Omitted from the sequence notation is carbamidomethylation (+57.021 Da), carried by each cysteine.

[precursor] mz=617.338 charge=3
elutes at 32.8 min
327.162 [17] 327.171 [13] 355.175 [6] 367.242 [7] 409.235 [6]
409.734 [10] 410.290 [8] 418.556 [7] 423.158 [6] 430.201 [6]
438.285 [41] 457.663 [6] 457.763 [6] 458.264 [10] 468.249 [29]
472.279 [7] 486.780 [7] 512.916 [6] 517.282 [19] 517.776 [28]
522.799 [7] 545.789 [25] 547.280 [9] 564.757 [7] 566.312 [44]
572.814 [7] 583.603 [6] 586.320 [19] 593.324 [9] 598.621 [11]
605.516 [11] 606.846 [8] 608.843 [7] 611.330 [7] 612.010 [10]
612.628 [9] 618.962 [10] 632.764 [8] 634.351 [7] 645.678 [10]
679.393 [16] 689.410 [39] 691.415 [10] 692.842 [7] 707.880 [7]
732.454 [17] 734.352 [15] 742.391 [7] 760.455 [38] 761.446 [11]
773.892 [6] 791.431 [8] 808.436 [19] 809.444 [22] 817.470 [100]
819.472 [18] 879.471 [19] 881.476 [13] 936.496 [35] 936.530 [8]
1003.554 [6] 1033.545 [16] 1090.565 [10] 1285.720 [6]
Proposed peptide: RPLAPPGAGPGAELPFFR
Conf.: confident, 99%
Other contenders: -
Calculated monoisotopic mass: 1848.9999 Da
Cleavages seen: 10 of 17
Protein: Prolyl 3-hydroxylase 2 (P3h2, Q8CG71)
Taxon: Mus musculus
Measured neutral mass: 1848.992 Da
Stretches of unproven order: R1-L3, P5-G7, P15-R18
What each peak is:
- 367.242: b3
- 409.235: b9^2
- 410.290: a4
- 438.285: b4
- 457.763: b10^2
- 468.249: int(PGAEL)
- 517.282: y9^2
- 545.789: y10^2
- 566.312: y4
- 586.320: b13^2
- 611.330: precursor-H2O^3
- 634.351: b14-NH3^2
- 679.393: y5
- 689.410: b7
- 732.454: a8
- 742.391: y15^2
- 760.455: b8
- 808.436: y6
- 817.470: b9
- 879.471: y7
- 936.496: y8
- 1033.545: y9
- 1090.565: y10

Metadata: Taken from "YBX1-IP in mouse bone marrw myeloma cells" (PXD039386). The specimen is from Mus musculus. Recorded for this sample: material: bone marrow myeloma cells; treatment: immunoprecipitation with anti-YBX1 antibody; extract: YBX1 immunoprecipitate, in-gel trypsin digest. The protein sample was treated with trypsin for digestion. Acquired on Q Exactive HF with CID.